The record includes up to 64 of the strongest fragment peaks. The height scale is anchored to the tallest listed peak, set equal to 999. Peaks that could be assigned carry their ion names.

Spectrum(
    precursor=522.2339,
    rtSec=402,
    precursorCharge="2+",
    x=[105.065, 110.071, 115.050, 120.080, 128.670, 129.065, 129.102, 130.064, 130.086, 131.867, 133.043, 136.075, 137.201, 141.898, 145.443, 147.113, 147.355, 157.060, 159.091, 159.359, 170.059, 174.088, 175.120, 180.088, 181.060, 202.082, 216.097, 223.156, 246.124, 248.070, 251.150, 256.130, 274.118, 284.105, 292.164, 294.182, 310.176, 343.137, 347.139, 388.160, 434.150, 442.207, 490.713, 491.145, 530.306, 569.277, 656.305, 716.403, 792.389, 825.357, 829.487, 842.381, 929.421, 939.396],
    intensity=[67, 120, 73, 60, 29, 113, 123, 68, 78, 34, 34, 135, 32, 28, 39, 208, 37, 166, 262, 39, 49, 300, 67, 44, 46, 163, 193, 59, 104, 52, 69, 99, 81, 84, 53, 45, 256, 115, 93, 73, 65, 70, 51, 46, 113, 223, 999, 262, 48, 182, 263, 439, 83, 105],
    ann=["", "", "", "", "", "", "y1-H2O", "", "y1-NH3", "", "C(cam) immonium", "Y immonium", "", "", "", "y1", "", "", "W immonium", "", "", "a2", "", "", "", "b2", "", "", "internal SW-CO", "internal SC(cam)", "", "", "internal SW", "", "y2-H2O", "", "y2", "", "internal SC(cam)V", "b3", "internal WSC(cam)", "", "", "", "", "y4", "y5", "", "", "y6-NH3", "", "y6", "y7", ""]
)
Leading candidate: NSWSC(cam)VYK
Match probability: 99%
Mods: carbamidomethylation on C5
Calculated mass: 1042.4542 Da
Share of listed intensity explained: 59%
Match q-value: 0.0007
Order not fixed by the main ion series: C5-V6

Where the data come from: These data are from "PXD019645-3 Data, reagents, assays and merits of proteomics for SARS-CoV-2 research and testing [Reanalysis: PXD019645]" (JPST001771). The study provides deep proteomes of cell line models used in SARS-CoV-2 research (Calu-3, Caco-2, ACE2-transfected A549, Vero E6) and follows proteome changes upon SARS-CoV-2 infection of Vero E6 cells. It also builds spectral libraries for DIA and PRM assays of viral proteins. The sample: material: cells. Protease used: trypsin. For these measurements the instrument was Orbitrap Fusion Lumos.